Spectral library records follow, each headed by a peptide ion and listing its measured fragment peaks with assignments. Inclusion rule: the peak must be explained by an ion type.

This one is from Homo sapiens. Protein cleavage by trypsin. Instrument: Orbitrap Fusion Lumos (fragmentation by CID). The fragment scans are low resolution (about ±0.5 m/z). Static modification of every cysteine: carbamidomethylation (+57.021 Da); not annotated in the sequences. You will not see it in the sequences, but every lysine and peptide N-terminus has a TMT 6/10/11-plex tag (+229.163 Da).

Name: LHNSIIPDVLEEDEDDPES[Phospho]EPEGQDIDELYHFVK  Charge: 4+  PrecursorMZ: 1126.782
• 376.33|98 = y_1
• 609.85|83 = b_9^2
• 640.72|99 = y_8^2
• 731.00|103 = b_11^2
• 754.55|112 = y_10^2
• 759.33|71 = y_4
• 781.98|464 = y_17^3 or y_18-98^3
• 794.37|127 = b_5
• 795.68|157 = b_12^2
• 814.64|171 = y_18^3
• 853.10|237 = b_13^2
• 907.49|539 = b_6
• 908.46|212 = b_6 iso1
• 917.30|107 = b_14^2
• 960.33|928 = y_14^2
• 975.18|345 = b_15^2
• 1024.45|197 = y_15^2
• 1032.88|999 = b_16^2
• 1059.01|174 = y_16-98^2
• 1108.26|90 = y_16^2
• 1163.61|106 = y_17-18^2
• 1167.76|138 = y_27^3
• 1172.55|901 = y_17^2
• 1200.12|169 = y_28^3
• 1221.50|643 = y_18^2
• 1244.80|245 = b_20-98^2
• 1279.49|145 = y_8
How sure: near certain, 98%